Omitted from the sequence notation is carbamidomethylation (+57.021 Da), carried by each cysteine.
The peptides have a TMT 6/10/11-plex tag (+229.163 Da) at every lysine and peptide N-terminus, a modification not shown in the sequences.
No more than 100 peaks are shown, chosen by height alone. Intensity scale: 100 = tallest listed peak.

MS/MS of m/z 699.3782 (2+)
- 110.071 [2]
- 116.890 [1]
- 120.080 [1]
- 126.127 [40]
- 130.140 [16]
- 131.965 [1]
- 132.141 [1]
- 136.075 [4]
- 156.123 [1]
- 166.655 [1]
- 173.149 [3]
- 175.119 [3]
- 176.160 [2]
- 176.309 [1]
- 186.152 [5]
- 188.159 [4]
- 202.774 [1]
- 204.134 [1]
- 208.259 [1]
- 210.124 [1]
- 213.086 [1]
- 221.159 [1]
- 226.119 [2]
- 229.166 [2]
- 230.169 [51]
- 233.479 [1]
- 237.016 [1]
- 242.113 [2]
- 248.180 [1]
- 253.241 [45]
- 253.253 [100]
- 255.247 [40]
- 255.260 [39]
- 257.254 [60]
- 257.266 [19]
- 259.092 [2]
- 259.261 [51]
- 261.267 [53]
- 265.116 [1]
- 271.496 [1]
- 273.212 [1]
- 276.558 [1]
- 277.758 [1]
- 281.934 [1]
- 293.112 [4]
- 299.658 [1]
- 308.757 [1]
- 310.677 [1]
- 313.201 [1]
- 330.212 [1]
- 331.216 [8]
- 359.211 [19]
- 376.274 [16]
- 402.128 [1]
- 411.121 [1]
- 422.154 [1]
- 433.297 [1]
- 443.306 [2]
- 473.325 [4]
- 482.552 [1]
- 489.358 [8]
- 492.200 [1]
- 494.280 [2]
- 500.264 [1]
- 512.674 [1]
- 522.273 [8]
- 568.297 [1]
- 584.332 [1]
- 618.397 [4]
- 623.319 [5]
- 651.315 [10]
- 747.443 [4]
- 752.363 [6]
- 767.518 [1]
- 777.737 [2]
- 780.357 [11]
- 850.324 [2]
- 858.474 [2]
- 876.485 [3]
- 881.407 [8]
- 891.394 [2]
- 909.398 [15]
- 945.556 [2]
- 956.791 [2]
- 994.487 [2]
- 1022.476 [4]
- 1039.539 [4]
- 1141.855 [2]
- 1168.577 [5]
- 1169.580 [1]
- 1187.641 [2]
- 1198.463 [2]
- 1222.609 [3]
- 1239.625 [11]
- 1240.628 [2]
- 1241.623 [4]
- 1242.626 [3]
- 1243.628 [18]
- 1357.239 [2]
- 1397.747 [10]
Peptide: EYEEELK
Chance of being right: 0.99
PTMs: only the fixed ones | Precursor mass error: -5.2 ppm | Intensity explained: 33% | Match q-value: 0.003 | Observed mass: 1396.742 Da | Order not fixed by the main ion series: none
Fragment ions:
126.127 reporter
130.140 reporter
136.075 Y immonium
230.169 whole tag
331.216 a1
359.211 b1
376.274 y1
489.358 y2
494.280 a2
522.273 b2
618.397 y3
623.319 a3
651.315 b3
747.443 y4
752.363 a4
780.357 b4
858.474 y5-H2O
876.485 y5
881.407 a5
891.394 b5-H2O
909.398 b5
994.487 a6
1022.476 b6
1039.539 y6
1397.747 precursor

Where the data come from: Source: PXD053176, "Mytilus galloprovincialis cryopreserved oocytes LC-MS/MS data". The sample originates from Mytilus galloprovincialis. Conditions of this sample: material: oocytes; multiplexed conditions: seawater control, DMSO 1.5 M, ethylene glycol 1.5 M, each cryoprotectant with flash freezing or monitored slow freezing; fraction: 1. Digestion was done with trypsin. Instrument for these spectra: LTQ Orbitrap Elite.